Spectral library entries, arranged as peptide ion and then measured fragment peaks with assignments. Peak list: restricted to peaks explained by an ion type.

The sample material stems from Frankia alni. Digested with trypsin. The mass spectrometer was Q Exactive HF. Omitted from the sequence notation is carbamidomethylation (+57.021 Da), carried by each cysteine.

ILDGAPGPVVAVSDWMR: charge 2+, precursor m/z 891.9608
159.092	72	imm. W
175.119	187	y1
199.180	282	a2
227.176	245	b2
244.093	199	internal DGA
286.139	88	internal LDG
296.196	99	internal PVV
351.202	111	internal PGPV
357.176	290	internal LDGA
492.242	131	y3
580.307	110	y10++
657.336	351	y12++
694.294	116	y5
793.363	118	y6
864.402	292	y7
963.475	222	y8
1159.601	165	y10
1216.622	123	y11
1313.666	999	y12
Certainty: almost certain, 99%